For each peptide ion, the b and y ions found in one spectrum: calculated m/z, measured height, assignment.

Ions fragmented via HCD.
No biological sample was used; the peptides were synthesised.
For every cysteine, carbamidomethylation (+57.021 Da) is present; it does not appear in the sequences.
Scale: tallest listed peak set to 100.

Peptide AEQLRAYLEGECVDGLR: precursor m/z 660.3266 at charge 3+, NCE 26
(175.119 20) y1;
(201.087 16) b2;
(345.224 30) y3;
(360.179 32) y6 2+;
(416.719 17) b7 2+;
(460.251 70) y4;
(537.783 16) b9 2+;
(559.320 56) y5;
(630.815 12) b11 2+;
(669.368 18) b6;
(719.350 93) y6;
(825.917 17) y14 2+;
(832.431 70) b7;
(889.946 53) y15 2+;
(905.415 100) y8;
(945.515 47) b8;
(1034.457 47) y9;
(1074.558 50) b9;
(1131.579 37) b10

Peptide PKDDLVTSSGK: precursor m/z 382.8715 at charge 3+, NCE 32
(147.113 16) y1;
(204.134 25) y2;
(226.155 8) b2;
(228.608 11) b4 2+;
(240.127 6) y5 2+;
(285.150 2) b5 2+;
(291.166 44) y3;
(341.182 6) b3;
(378.198 43) y4;
(456.209 22) b4;
(472.240 8) b9 2+;
(479.246 100) y5;
(525.277 2) y10 2+;
(569.293 33) b5;
(578.314 10) y6;
(668.361 3) b6

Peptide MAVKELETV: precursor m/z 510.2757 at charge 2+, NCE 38
(118.086 91) y1;
(203.085 91) b2;
(219.134 100) y2;
(302.153 28) b3;
(559.291 38) b5;
(672.375 22) b6;
(718.398 11) y6;
(801.417 20) b7

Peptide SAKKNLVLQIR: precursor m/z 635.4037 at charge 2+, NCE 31
(159.076 4) b2;
(175.119 13) y1;
(287.171 7) b3;
(288.203 3) y2;
(415.266 13) b4;
(416.262 12) y3;
(492.322 19) y8 2+;
(529.346 22) y4;
(548.348 5) b10 2+;
(556.369 54) y9 2+;
(591.888 8) y10 2+;
(628.414 33) y5;
(642.393 8) b6;
(741.498 28) y6;
(854.546 4) b8;
(855.541 100) y7;
(982.604 2) b9;
(983.636 67) y8;
(1095.688 5) b10;
(1111.731 4) y9

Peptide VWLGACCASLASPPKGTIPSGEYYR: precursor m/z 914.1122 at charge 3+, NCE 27
(175.119 3) y1;
(286.155 100) b2;
(399.239 10) b3;
(436.201 4) y7 2+;
(456.261 6) b4;
(501.246 2) y3;
(527.298 5) b5;
(684.351 3) y12 2+;
(687.310 4) y5;
(687.328 4) b6;
(732.878 34) y13 2+;
(774.342 3) y6;
(776.394 10) y14 2+;
(811.912 7) y15 2+;
(847.359 2) b7;
(868.454 7) y16 2+;
(871.394 26) y7;
(911.970 12) y17 2+;
(947.489 13) y18 2+;
(984.479 3) y8;
(1027.504 15) y19 2+;
(1027.514 15) b20 2+;
(1085.526 2) y9;
(1107.520 37) y20 2+;
(1142.548 9) y10;
(1143.038 15) y21 2+;
(1171.549 88) y22 2+;
(1228.091 65) y23 2+;
(1321.130 3) y24 2+;
(1367.695 4) y12;
(1464.748 21) y13;
(1551.780 8) y14;
(1622.817 3) y15

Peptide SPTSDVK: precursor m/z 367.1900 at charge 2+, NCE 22
(147.113 16) y1;
(185.092 33) b2;
(246.181 86) y2;
(275.148 1) y5 2+;
(286.140 4) b3;
(323.674 100) y6 2+;
(361.208 5) y3;
(448.240 14) y4;
(488.199 32) b5;
(549.288 80) y5;
(587.267 1) b6;
(646.341 14) y6

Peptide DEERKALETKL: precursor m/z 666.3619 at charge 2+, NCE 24
(132.102 1) y1;
(260.197 7) y2;
(361.245 11) y3;
(479.806 4) y8 2+;
(486.243 1) b8 2+;
(490.287 2) y4;
(536.767 2) b9 2+;
(544.327 13) y9 2+;
(600.815 100) b10 2+;
(608.848 13) y10 2+;
(674.408 1) y6;
(729.353 2) b6;
(842.437 3) b7;
(971.479 13) b8;
(1072.527 4) b9

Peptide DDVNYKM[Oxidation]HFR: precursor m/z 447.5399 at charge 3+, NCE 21
(175.119 1) y1;
(230.127 1) y3 2+;
(231.061 30) b2;
(303.644 2) y4 2+;
(322.187 4) y2;
(330.130 6) b3;
(367.692 5) y5 2+;
(444.173 3) b4;
(449.224 21) y6 2+;
(459.246 5) y3;
(506.245 89) y7 2+;
(510.216 1) b8 2+;
(555.779 100) y8 2+;
(606.282 5) y4;
(613.293 16) y9 2+;
(734.377 1) y5;
(897.440 1) y6

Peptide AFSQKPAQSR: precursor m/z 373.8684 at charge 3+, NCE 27
(175.119 26) y1;
(219.113 11) b2;
(451.246 36) y8 2+;
(461.247 7) y4;
(524.780 10) y9 2+;
(558.299 100) y5;
(686.394 9) y6